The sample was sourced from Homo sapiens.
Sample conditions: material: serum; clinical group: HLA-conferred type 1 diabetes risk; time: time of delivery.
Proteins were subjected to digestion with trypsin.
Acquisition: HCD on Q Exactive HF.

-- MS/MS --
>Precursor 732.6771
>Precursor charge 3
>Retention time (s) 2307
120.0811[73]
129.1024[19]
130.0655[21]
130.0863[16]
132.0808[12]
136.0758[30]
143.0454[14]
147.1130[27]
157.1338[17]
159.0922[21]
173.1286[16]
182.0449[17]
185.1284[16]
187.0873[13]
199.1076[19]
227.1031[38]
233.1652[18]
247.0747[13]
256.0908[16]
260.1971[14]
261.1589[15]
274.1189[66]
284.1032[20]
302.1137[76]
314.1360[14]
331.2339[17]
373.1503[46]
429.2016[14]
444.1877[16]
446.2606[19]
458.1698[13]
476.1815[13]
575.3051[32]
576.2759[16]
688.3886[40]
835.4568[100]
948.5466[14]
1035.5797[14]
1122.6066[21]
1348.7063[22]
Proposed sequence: DWAAGTMDPESSIFIEDAIK (high, 99%)
Theoretical neutral mass: 2195.0093 Da; Precursor mass error: +0.1 ppm; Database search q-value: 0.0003; Protein match: Apolipoprotein L1 (APOL1, O14791); Organism: Homo sapiens; Specificity: one end was not made by the enzyme
Fragment assignments: imm F = 120.0811 | y1-H2O = 129.1024 | y1-NH3 = 130.0863 | y1 = 147.1130 | AI-CO internal = 157.1338 | imm W = 159.0922 | AI internal = 185.1284 | PE-CO internal = 199.1076 | PE internal = 227.1031 | IF-CO internal = 233.1652 | MD internal = 247.0747 | y2 = 260.1971 | IF internal = 261.1589 | a2 = 274.1189 | b2-H2O = 284.1032 | b2 = 302.1137 | PES internal = 314.1360 | y3 = 331.2339 | b3 = 373.1503 | IEDA internal = 429.2016 | b4 = 444.1877 | y4 = 446.2606 | y5 = 575.3051 | y6 = 688.3886 | y7 = 835.4568 | y8 = 948.5466 | y9 = 1035.5797 | y10 = 1122.6066 | y12 = 1348.7063